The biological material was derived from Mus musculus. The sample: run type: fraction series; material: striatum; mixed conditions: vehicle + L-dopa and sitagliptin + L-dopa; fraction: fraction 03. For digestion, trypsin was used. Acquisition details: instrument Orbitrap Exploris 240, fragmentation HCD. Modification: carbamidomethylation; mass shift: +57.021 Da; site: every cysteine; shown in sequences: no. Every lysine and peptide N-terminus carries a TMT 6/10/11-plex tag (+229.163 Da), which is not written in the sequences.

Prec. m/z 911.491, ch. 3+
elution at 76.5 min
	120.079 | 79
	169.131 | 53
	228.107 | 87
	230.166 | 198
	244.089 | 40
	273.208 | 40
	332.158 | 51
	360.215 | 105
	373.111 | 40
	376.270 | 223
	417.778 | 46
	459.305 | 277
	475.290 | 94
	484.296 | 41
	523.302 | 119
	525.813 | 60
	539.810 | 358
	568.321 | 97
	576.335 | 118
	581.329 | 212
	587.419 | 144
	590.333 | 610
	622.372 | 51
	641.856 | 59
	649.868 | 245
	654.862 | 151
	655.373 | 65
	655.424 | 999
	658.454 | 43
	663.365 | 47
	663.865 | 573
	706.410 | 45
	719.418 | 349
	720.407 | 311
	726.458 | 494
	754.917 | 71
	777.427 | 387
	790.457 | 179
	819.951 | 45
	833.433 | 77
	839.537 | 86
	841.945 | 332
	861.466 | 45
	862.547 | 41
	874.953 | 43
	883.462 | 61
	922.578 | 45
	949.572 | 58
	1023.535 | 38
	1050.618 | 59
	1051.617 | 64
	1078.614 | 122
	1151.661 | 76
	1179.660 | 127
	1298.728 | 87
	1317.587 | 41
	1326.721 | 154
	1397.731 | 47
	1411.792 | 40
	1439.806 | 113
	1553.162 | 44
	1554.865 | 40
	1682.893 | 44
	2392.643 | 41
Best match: KAGFSETFLNEM[+15.9949]IAPVM[+15.9949]K [0.99]
Mods: oxidation on M12 and oxidation on M17
Elemental formula: C115[13C]12H205N24[15N]3O34S2
Calculated monoisotopic mass: 2731.4897 Da
Backbone bonds with an ion: 15 of 17
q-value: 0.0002
Taxon: Mus musculus
Precursor neutral mass: 2731.451 Da
Interpreted peaks:
* 376.270 = y1
* 523.302 = y2
* 622.372 = y3
* 719.418 = y4
* 360.215 = y4++
* 790.457 = y5
* 587.419 = b1
* 658.454 = b2
* 862.547 = b4
* 949.572 = b5
* 475.290 = b5++
* 1078.614 = b6
* 539.810 = b6++
* 1179.660 = b7
* 590.333 = b7++
* 1326.721 = b8
* 663.865 = b8++
* 1439.806 = b9
* 720.407 = b9++
* 777.427 = b10++
* 1682.893 = b11
* 841.945 = b11++
* 459.305 = y2-CH4SO
* 655.424 = y4-CH4SO
* 726.458 = y5-CH4SO
* 839.537 = y6-CH4SO
* 581.329 = b7-H2O++
* 654.862 = b8-H2O++
* 833.433 = b11-NH3++
* 1050.618 = a6
* 1151.661 = a7
* 1298.728 = a8
* 244.089 = internal NE
* 332.158 = internal M[+15.9949]IA
* 120.079 = immonium F
* 230.166 = intact tag
* 1051.617 = a6 13C